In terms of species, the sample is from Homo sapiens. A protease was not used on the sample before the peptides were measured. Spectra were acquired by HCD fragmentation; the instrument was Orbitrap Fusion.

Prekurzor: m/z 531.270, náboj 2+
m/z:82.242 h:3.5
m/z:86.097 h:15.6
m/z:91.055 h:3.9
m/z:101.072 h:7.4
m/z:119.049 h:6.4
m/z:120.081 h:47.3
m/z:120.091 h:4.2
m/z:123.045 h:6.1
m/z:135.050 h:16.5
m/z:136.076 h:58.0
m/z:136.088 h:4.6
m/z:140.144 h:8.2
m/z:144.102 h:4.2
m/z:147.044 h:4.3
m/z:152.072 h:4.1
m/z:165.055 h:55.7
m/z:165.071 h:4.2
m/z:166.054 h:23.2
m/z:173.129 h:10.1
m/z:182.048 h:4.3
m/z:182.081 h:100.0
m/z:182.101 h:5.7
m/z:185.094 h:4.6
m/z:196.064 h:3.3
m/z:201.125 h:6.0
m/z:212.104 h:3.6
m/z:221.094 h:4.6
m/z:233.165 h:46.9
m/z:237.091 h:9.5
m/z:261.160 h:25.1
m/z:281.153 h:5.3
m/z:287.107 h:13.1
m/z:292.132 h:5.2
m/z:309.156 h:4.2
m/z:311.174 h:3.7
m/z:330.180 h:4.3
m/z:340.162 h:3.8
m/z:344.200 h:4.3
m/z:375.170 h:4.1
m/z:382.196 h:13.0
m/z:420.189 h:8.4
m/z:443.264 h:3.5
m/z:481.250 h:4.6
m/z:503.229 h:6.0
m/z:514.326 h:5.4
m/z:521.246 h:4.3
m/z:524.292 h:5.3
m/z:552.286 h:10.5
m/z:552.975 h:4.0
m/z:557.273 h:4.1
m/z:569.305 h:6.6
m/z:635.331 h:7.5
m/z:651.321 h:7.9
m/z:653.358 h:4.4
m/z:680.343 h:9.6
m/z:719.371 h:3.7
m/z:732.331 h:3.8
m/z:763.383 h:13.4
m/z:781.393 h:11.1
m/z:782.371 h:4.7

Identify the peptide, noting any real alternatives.
FLYGAQTVY [confident]

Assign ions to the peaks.
182.081 -> y1, 136.076 -> imm(Y), 120.081 -> imm(F), 233.165 -> a2, 261.160 -> b2, 86.097 -> imm(L/I), 763.383 -> b7-18, 382.196 -> y3, 781.393 -> b7, 552.286 -> b5, 173.129 -> internal-TV-28, 680.343 -> b6, 420.189 -> internal-YGAQ, 101.072 -> imm(Q), 201.125 -> internal-TV, 524.292 -> a5, 281.153 -> y2, 292.132 -> internal-YGA, 481.250 -> b4, 221.094 -> internal-YG